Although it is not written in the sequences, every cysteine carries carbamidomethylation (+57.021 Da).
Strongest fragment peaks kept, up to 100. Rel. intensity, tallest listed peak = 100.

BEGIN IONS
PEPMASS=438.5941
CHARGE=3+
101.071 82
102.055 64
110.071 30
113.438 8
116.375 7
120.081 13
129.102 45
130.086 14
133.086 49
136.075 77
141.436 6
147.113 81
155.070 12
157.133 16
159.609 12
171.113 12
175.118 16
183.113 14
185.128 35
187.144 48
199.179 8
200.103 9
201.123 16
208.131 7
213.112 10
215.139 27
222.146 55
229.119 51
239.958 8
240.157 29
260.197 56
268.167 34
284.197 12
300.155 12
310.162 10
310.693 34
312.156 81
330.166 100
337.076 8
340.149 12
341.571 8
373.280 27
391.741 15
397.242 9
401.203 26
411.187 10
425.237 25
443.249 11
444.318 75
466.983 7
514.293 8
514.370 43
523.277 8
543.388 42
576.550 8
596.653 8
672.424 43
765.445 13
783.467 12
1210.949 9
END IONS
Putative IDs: {"LDTLAQEVALLK": "99%"}
Modified residues: none
Chemical formula: C59H104N14O19
Theoretical neutral mass: 1312.7602 Da
Explained intensity: 64%
Protein's organism: Homo sapiens
Neutral mass: 1312.760 Da
Fragment annotation:
101.071,imm(Q)
102.055,imm(E)
129.102,y1-H2O
130.086,y1-NH3
147.113,y1
157.133,int LA-CO
171.113,int VA
185.128,int LA
187.144,y3++
200.103,int AQ
201.123,a2
215.139,int TL
229.119,b2
260.197,y2
284.197,int VAL
300.155,int EVA
312.156,b3-H2O
330.166,b3
373.280,y3
391.741,y7-H2O++
401.203,int DTLA
425.237,b4-H2O
443.249,b4
444.318,y4
514.293,b5
543.388,y5
672.424,y6
783.467,y7-NH3

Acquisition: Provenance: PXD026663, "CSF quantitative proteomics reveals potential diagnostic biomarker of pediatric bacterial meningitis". Origin (species): Homo sapiens. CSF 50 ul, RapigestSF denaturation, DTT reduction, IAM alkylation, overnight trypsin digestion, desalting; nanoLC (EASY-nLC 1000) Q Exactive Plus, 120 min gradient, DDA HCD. Sample details: material: cerebrospinal fluid. The digest was prepared with trypsin. Fragment m/z values are singly charged equivalents where a charge could be assigned, and as recorded otherwise.